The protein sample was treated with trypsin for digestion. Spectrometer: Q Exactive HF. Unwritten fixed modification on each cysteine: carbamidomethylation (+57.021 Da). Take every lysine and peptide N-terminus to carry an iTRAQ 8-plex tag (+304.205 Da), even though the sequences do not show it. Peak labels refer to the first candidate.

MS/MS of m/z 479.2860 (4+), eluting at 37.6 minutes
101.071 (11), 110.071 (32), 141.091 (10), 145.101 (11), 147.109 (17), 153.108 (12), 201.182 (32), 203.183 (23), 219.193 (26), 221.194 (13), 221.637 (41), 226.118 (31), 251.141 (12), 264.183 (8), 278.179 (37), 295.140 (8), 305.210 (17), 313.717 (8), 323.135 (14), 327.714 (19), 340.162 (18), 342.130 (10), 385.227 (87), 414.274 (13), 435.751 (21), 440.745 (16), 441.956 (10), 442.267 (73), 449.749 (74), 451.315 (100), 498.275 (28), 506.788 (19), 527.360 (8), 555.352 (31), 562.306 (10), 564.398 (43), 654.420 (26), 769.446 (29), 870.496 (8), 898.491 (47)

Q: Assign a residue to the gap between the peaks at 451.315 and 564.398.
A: Spacing 113.083 -> leucine or isoleucine (L/I), residue mass 113.084.

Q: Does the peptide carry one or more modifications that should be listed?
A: No, nothing to report.

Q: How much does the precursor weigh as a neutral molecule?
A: Computed: 1913.115 Da. Method: (m/z − 1.00728) × 4.

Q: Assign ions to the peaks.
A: 101.071: imm. Q | 110.071: imm. H | 221.637: b1^2 | 226.118: int. PQ | 278.179: b2^2 | 305.210: intact tag | 327.714: b3^2 | 340.162: int. PQN | 342.130: int. DEP | 385.227: b4^2 | 414.274: a1 | 440.745: b5-H2O^2 | 442.267: b1 | 449.749: b5^2 | 451.315: y1 | 498.275: b6^2 | 527.360: a2 | 555.352: b2 | 562.306: b7^2 | 564.398: y2 | 654.420: b3 | 769.446: b4 | 870.496: a5 | 898.491: b5

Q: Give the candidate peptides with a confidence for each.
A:
* HLVDEPQNLIK - 99%

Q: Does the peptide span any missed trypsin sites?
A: Missed sites: 0.

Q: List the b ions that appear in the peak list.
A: b1, b2, b3, b4, b5, b6 and b7.